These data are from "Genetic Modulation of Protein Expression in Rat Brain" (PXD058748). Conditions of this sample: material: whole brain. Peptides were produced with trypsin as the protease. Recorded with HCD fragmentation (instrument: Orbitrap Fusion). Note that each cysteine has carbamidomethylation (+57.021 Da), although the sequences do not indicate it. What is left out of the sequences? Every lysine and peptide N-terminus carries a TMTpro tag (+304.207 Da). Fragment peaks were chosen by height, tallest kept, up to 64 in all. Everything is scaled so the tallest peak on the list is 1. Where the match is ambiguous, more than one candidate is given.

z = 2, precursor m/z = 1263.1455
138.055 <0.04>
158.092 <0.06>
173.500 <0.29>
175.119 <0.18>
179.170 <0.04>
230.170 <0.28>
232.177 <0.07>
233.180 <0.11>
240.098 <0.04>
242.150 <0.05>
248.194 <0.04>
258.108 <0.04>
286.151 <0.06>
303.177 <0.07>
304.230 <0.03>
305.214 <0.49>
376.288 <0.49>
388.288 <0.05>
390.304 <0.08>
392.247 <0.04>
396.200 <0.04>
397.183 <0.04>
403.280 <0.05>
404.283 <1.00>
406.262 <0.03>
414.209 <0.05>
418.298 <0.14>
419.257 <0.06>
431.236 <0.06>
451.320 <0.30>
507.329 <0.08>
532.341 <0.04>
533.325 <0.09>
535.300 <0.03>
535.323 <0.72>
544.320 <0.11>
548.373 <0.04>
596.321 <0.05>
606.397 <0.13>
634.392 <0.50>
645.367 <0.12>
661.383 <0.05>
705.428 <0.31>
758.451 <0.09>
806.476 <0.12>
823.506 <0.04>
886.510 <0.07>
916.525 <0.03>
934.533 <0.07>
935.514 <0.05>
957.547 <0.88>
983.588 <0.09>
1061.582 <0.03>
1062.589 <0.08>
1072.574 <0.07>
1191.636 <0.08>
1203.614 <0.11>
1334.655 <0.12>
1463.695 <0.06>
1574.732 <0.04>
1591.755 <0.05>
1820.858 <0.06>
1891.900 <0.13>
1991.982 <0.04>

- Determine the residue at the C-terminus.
  Arginine (R)

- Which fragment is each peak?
  175.119: y1, 303.177: y2, 431.236: y3, 544.320: y4, 645.367: y5, 758.451: y6, 886.510: y7, 957.547: y8, 1072.574: y9, 1203.614: y10, 1334.655: y11, 1463.695: y12, 1591.755: y13, 1820.858: y15, 1891.900: y16, 404.283: b1, 535.323: b2, 634.392: b3, 705.428: b4, 806.476: b5, 934.533: b6, 1062.589: b7, 1191.636: b8, 158.092: y1-NH3, 286.151: y2-NH3, 414.209: y3-NH3, 1574.732: y13-NH3, 916.525: b6-H2O, 376.288: a1, 507.329: a2, 606.397: a3, 240.098: int(QE-H2O), 242.150: int(QL), 258.108: int(QE), 305.214: cleaved tag

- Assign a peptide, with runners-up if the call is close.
  VMVATQQEMMDAQLTLQQR, very strong

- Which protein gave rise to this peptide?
  NADH dehydrogenase [ubiquinone] 1 beta subcomplex subunit 7 (Ndufb7, D3ZLT1), residues 38 to 56.